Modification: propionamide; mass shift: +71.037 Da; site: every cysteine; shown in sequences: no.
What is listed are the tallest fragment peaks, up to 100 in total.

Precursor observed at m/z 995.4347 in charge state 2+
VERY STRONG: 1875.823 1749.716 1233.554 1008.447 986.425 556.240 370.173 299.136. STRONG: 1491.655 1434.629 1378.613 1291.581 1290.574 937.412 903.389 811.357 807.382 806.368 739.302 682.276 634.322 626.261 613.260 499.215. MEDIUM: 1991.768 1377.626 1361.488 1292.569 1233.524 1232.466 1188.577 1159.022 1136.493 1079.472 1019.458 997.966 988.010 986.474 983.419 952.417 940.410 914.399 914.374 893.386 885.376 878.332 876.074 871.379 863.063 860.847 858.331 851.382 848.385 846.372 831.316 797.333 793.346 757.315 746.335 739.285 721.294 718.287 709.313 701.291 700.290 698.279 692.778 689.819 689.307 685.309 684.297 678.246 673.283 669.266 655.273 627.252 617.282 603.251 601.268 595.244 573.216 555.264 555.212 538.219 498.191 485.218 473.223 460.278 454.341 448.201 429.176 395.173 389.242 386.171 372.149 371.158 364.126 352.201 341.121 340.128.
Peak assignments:
y(3) +EIK	389.242
y(4) +A	460.278
y(5) +C	634.322
y(7) +GD	806.368
y(8) +M	937.412
y(9) +A	1008.447
y(10) +A	1079.472
y(11) +G	1136.493
y(12) +P	1233.554
y(12)++	617.282
y(13) +G	1290.574
y(14) +S	1377.626
y(14)++	689.307
y(15) +G	1434.629
y(16) +G	1491.655
y(16)++	746.335
y(18)++ +AE	846.372
y(20)++ +GG	903.389
b(4)	299.136
b(5) +A	370.173
b(6) +E	499.215
b(7) +G	556.240
b(8) +G	613.260
b(9) +S	700.290
b(10) +G	757.315
y(15)-NH3++	709.313
b(7)-H2O	538.219
b(8)-H2O	595.244
b(9)-H2O	682.276
b(10)-H2O	739.302
b(12)-H2O	893.386
precursor-H2O++	986.425
internal PGAAMG	485.218
y(13) iso1	1291.581
Best hit: [+42.0106]-AAGGAEGGSGPGAAMGDCAEIK, 99%
PTMs: acetylation on the N-terminus; Theoretical neutral mass: 1988.8568 Da; Precursor mass error: -1.0 ppm; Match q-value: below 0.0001; From protein: Dystrophia myotonica WD repeat-containing protein (DMWD, Q09019); Position in protein: 2-23; Neutral mass: 1988.855 Da; Residues the ladder does not order: A1-A2, G16-D17, E20-K22

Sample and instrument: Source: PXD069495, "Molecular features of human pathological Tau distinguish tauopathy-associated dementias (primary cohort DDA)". The sample originates from Homo sapiens. Sample conditions: material: cerebral cortex; clinical group: chronic traumatic encephalopathy; extract: sarkosyl-insoluble fraction. Protease: trypsin. Measurements were performed with timsTOF Pro as the instrument.